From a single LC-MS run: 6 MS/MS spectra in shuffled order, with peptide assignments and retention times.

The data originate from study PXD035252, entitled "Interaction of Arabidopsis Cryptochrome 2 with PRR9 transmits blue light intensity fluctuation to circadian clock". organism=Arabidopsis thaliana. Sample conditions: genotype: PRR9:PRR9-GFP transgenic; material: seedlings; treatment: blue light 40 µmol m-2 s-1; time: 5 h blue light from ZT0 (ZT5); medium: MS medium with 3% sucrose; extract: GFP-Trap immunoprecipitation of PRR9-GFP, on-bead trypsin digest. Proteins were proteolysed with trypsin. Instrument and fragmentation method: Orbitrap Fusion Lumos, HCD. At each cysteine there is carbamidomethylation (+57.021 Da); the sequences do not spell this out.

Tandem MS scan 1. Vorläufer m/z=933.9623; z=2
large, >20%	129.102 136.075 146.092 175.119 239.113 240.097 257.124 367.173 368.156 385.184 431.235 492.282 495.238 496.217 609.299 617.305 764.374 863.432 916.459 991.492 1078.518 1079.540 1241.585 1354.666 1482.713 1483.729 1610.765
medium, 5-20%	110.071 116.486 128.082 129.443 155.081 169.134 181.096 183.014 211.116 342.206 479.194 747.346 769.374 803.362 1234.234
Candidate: QQQQLYSQVFADQQR
Match confidence: 99%
Other contenders: none close
Fragment annotation: 175.119: y1; 431.235: y3; 617.305: y5; 764.374: y6; 863.432: y7; 991.492: y8; 1078.518: y9; 1241.585: y10; 1354.666: y11; 1482.713: y12; 1610.765: y13; 257.124: b2; 385.184: b3; 747.346: y6-NH3; 239.113: b2-H2O; 240.097: b2-NH3; 367.173: b3-H2O; 368.156: b3-NH3; 495.238: b4-H2O; 496.217: b4-NH3; 609.299: b5-NH3; 136.075: immonium Y; 1483.729: y12 M+1
RT: 68.9 min

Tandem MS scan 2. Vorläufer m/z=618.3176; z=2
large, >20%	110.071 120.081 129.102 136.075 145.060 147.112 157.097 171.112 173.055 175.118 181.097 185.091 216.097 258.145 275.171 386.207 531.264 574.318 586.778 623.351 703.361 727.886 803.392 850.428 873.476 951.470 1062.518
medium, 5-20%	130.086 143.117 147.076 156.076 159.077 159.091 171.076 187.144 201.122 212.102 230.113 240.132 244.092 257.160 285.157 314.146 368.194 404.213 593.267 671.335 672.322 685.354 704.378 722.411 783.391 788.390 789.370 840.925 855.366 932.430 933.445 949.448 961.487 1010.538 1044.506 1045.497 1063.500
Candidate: GVQTFEGLEQK
Match confidence: 99%
Other contenders: none close
Fragment annotation: 147.112: y1; 275.171: y2; 404.213: y3; 574.318: y5; 703.361: y6; 850.428: y7; 951.470: y8; 157.097: b2; 285.157: b3; 386.207: b4; 130.086: y1-NH3; 258.145: y2-NH3; 685.354: y6-H2O; 531.264: y9-H2O 2+; 368.194: b4-H2O; 129.102: a2; 257.160: a3; 120.081: immonium F
RT: 56.8 min

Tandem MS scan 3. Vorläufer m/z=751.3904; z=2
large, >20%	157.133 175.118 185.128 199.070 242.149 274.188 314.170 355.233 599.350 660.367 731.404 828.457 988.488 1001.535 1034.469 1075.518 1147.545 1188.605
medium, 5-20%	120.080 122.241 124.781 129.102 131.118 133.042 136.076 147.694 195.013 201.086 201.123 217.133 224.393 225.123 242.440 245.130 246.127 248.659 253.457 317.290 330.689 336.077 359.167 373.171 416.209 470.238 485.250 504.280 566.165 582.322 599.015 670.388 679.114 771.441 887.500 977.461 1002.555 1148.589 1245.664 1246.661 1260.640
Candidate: IAELSCGTAPVEVR
Match confidence: 99%
Other contenders: none close
Fragment annotation: 175.118: y1; 274.188: y2; 599.350: y5; 670.388: y6; 771.441: y7; 828.457: y8; 988.488: y9; 1075.518: y10; 1188.605: y11; 185.128: b2; 314.170: b3; 582.322: y5-NH3; 157.133: a2; 133.042: immonium C(cam)
Likely interfering peptide: LQILGSDAAEAQASK (2+, m/z 751.40): 242.149: b2; 355.233: b3; 504.280: y5; 1034.469: y11; 1260.640: y13
RT: 58.0 min

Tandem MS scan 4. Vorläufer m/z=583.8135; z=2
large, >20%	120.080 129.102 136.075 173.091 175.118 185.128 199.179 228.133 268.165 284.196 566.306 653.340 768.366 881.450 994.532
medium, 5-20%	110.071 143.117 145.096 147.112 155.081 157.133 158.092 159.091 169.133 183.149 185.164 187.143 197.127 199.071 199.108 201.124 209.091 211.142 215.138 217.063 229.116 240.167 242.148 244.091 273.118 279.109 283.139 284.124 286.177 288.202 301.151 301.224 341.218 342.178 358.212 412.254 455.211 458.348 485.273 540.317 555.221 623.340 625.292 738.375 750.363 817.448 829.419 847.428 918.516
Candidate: ATLIDSPFFR
Match confidence: 99%
Other contenders: none close
Fragment annotation: 175.118: y1; 566.306: y4; 653.340: y5; 768.366: y6; 881.450: y7; 994.532: y8; 173.091: b2; 286.177: b3; 158.092: y1-NH3; 750.363: y6-H2O; 155.081: b2-H2O; 268.165: b3-H2O; 145.096: a2; 187.143: int TL-CO; 197.127: int TL-H2O; 201.124: int ID-CO; 215.138: int TL; 229.116: int ID; 120.080: immonium F
RT: 86.8 min

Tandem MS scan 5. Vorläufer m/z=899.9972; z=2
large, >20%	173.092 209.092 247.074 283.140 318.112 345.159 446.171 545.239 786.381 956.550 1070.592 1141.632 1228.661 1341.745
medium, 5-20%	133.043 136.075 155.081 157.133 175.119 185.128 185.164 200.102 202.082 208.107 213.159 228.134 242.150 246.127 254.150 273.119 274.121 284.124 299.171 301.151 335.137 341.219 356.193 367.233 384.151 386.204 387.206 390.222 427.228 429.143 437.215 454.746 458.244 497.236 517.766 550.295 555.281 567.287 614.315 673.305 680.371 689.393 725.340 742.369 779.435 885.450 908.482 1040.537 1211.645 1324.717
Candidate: AICILSANGPISNVTLR
Match confidence: 99%
Other contenders: none close
Fragment annotation: 175.119: y1; 689.393: y6; 956.550: y9; 1070.592: y10; 1141.632: y11; 1228.661: y12; 1341.745: y13; 185.128: b2; 345.159: b3; 458.244: b4; 1211.645: y12-NH3; 1324.717: y13-NH3; 157.133: a2; 273.119: int SAN; 283.140: int SNV-H2O; 301.151: int SNV; 386.204: int LSAN; 387.206: int ICI; 133.043: immonium C(cam)
RT: 85.1 min

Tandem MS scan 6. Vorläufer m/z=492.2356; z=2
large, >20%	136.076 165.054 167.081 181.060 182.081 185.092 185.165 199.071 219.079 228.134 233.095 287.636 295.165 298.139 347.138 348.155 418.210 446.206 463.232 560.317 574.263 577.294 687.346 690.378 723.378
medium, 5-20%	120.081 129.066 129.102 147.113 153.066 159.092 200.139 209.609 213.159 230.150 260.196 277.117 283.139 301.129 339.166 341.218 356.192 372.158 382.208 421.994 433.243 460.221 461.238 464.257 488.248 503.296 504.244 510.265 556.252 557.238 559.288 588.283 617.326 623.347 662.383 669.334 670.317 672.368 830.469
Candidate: EMYGGWLK
Match confidence: 98%
Other contenders: none close
Fragment annotation: 147.113: y1; 260.196: y2; 503.296: y4; 560.317: y5; 723.378: y6; 129.102: y1-H2O; 233.095: a2; 136.076: immonium Y; 159.092: immonium W
RT: 75.7 min